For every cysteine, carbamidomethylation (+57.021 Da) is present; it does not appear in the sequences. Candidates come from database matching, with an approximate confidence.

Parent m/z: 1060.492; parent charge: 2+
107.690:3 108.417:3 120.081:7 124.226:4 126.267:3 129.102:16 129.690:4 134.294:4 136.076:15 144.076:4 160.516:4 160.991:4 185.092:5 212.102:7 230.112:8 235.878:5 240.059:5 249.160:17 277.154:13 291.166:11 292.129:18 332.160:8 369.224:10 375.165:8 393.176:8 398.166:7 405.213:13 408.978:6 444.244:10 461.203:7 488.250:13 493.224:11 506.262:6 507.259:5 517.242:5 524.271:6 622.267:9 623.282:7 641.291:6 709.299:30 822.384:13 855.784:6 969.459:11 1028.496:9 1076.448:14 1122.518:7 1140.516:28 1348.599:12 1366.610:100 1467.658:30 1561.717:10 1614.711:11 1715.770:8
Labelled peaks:
* 291.166 = y3 +GSK
* 493.224 = y5 +SN(deam)
* 622.267 = y6 +E
* 709.299 = y7 +S
* 822.384 = y8 +L
* 969.459 = y9 +F
* 1140.516 = y11 +GN
* 1366.610 = y13 +PE
* 1467.658 = y14 +T
* 1715.770 = y16 +TF
* 277.154 = b2 +IY
* 405.213 = b3 +Q
* 506.262 = b4 +T
* 129.102 = y1-H2O
* 1348.599 = y13-H2O
* 488.250 = b4-H2O
* 249.160 = a2
* 212.102 = int QT-H2O
* 230.112 = int QT
* 292.129 = int YQ
* 375.165 = int YQT-H2O
* 393.176 = int YQT
* 398.166 = int PEGN
* 120.081 = imm. F
* 136.076 = imm. Y
Potential peptides:
1. IYQTFTPEGNFLSESN(deam)GSK | firm
Modifications: deamidation on N16; Elemental formula: C94H138N22O34; Calculated mass: 2118.9746 Da; Taxon: Prevotella intermedia; Precursor neutral mass: 2118.969 Da; Order not fixed by the main ion series: I1-Y2, P7-E8, G9-N10, S15-N16, G17-K19

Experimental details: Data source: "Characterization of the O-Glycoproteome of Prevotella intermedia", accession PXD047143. Sample from Prevotella intermedia ATCC 25611 = DSM 20706. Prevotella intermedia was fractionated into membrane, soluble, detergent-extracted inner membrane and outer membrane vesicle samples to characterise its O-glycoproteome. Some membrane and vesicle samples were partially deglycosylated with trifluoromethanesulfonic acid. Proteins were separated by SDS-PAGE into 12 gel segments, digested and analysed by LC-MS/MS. Recorded for this sample: strain: ATCC 25611. The proteins underwent trypsin digestion. The mass spectrometer used for acquisition was Orbitrap Fusion Lumos.